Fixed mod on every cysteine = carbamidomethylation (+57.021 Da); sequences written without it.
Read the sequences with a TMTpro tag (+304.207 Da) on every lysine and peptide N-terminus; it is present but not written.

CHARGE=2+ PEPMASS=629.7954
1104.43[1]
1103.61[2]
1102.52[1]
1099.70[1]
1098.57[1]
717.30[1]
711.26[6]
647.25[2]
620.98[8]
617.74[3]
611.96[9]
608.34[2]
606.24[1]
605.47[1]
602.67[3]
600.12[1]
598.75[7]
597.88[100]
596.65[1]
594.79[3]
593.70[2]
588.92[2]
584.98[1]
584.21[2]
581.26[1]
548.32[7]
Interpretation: GADASM(ox)ACR
Reliability: 60%
Ions assigned:
1104.43[1] (?)
1103.61[2] (?)
1102.52[1] (?)
1099.70[1] (?)
1098.57[1] (?)
717.30[1] (?)
711.26[6] (y6)
647.25[2] (?)
620.98[8] (precursor-H2O^2)
617.74[3] (?)
611.96[9] (?)
608.34[2] (?)
606.24[1] (?)
605.47[1] (?)
602.67[3] (?)
600.12[1] (?)
598.75[7] (?)
597.88[100] (?)
596.65[1] (?)
594.79[3] (?)
593.70[2] (?)
588.92[2] (?)
584.98[1] (?)
584.21[2] (?)
581.26[1] (?)
548.32[7] (b3)

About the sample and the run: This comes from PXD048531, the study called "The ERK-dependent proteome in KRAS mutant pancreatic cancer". This one is from Homo sapiens. The study maps ERK-dependent protein and phosphosite changes in KRAS mutant pancreatic cancer cell lines treated with the selective ERK1/2 inhibitor SCH772984 or DMSO for 1 and 24 h. Each cell line forms one TMTpro 16-plex set (quadruplicates per condition and time), fractionated by high-pH reversed phase and analysed for global proteome and Fe-NTA/TiO2-enriched phosphoproteome. The sample: material: cultured cells; health: pancreatic ductal adenocarcinoma (KRAS mutant); extract: total peptides (global proteome); multiplexed conditions: SCH772984 1 uM vs vehicle (DMSO), 1 h and 24 h; fraction: 8. Cleavage enzyme: trypsin. For these measurements the instrument was Orbitrap Fusion Lumos and fragmentation was done by CID. The fragment scans are low resolution (about ±0.5 m/z).